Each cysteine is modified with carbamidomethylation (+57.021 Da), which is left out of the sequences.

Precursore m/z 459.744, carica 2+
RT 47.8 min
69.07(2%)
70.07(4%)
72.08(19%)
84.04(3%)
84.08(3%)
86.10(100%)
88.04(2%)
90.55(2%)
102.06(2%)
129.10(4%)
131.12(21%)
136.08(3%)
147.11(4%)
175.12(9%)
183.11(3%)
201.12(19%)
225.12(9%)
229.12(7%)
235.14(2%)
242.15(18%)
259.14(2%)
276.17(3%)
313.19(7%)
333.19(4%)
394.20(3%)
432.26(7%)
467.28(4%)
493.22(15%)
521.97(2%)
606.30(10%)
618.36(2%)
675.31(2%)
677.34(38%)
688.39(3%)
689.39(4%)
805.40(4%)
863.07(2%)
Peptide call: IQALGCTR
Confidence: 99%
Modifications: only the fixed ones
Calculated mass: 917.4753 Da
Matched intensity: 63%
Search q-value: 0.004
Protein match: ABC cassette-containing protein (THAPSDRAFT_262083, B8C1A4)
Measured neutral mass: 917.473 Da
Peptide ends: one end was not made by the enzyme
Ions assigned:
175.12: y1
276.17: y2
493.22: y4
606.30: y5
677.34: y6
805.40: y7
242.15: b2
313.19: b3
259.14: y2-NH3
394.20: y7-H2O²⁺
225.12: b2-NH3
84.04: Imm-Q-NH3
86.10: Imm-L/I

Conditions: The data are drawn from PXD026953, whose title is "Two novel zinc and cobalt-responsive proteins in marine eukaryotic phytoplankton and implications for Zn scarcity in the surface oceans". The study asks how marine diatoms respond at the proteome level to scarce zinc and cobalt, and identifies two Zn/Co responsive proteins (ZCRP-A and ZCRP-B). In this dataset, Thalassiosira pseudonana cultures grown with added zinc (no cobalt) or with a range of added cobalt (no zinc) were analysed by label-free global proteomics. The sample: organism: Thalassiosira pseudonana; strain: CCMP1335; material: whole cells; treatment: zinc added (no cobalt); time: log phase; medium: EDTA-buffered trace metal seawater medium. Digestion enzyme: trypsin. These spectra were measured on Q Exactive.